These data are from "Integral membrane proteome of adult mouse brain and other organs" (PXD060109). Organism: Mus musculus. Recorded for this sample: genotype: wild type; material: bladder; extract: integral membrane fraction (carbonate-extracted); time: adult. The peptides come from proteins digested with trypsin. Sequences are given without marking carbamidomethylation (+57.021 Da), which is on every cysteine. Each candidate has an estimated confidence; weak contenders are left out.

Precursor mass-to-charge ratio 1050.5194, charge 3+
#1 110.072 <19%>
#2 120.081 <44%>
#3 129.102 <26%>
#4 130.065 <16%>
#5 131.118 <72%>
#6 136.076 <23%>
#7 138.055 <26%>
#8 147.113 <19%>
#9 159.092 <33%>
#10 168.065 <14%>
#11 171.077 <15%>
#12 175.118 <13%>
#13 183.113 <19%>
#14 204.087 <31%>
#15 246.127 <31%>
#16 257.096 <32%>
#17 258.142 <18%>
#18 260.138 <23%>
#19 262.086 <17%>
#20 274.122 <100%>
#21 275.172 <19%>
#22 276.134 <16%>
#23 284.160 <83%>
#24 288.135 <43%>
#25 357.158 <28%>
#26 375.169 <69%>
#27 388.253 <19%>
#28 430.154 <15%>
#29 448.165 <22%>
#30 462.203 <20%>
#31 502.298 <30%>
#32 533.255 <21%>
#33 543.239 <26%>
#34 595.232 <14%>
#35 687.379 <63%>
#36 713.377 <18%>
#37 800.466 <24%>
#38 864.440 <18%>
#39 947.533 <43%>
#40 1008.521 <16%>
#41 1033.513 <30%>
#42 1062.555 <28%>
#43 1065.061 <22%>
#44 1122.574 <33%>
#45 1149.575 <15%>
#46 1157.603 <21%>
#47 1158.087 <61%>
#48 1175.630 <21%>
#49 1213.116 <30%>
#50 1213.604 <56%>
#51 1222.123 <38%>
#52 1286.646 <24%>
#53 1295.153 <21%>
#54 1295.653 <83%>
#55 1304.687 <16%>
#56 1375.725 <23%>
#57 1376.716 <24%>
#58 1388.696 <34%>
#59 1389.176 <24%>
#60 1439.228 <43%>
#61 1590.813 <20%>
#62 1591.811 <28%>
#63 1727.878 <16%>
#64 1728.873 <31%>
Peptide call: ICTWFQADLTSVHSQAELDFLGQNLQK 0.99
Error: +2.4 ppm | Explained intensity: 55% | Backbone bonds with an ion: 15 of 26 | Protein match: C-type mannose receptor 2 (Mrc2, Q64449) | Residues: 851-877 | Protein's organism: Mus musculus | Residues the ladder does not order: I1-C2, F5-V12, S14-Q15, E17-L18, G22-Q23
Interpreted peaks: 110.072 = immonium H, 120.081 = immonium F, 129.102 = y1-H2O, 147.113 = y1, 159.092 = immonium W, 246.127 = a2, 258.142 = y2-NH3, 260.138 = TW-CO internal, 262.086 = CT internal, 274.122 = b2, 275.172 = y2, 276.134 = FQ internal, 288.135 = TW internal, 357.158 = b3-H2O, 375.169 = b3, 388.253 = y3, 430.154 = CTW-H2O internal, 448.165 = CTW internal, 502.298 = y4, 533.255 = WFQA internal, 543.239 = b4-H2O, 595.232 = CTWF internal, 687.379 = y6, 800.466 = y7, 864.440 = y15++, 947.533 = y8, 1062.555 = y9, 1213.116 = y22-NH3++, 1286.646 = y23-NH3++, 1295.153 = y23++, 1304.687 = y11, 1375.725 = y12, 1376.716 = y12 iso1, 1590.813 = y14, 1591.811 = y14 iso1, 1727.878 = y15, 1728.873 = y15 iso1